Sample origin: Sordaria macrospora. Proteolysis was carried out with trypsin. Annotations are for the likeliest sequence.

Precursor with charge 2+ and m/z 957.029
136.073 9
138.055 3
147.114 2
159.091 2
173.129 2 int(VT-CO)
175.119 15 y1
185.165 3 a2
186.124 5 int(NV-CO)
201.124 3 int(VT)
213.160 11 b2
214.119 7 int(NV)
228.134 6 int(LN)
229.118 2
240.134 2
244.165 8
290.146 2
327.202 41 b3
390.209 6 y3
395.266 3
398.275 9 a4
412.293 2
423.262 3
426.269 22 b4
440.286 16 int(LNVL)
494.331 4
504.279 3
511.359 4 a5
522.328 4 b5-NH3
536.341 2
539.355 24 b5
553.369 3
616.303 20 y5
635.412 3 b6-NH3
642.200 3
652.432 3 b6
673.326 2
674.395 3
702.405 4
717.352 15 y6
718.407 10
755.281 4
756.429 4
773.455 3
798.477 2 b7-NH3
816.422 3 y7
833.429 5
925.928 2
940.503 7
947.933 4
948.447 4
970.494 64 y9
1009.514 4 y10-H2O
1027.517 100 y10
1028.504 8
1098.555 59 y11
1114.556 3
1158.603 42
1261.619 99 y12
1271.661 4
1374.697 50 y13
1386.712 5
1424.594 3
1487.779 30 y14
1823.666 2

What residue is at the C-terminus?
The residue is arginine (R).

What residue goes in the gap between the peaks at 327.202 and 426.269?
The separation is 99.067, consistent with valine (V) at residue mass 99.068.

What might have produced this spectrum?
VLNVLIYAGPGVTPESQR
Reliability: near certain, 99%

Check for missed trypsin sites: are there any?
No, none.

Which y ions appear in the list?
y1, y3, y5, y6, y7, y9, y10, y11, y12, y13 and y14.

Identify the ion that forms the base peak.
At m/z 1027.517 the ion is y10, which denotes the last 10 residues (GPGVTPESQR), charge 1+.

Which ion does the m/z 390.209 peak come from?
It is y3 at m/z 390.209: the last 3 residues (SQR), charge 1+.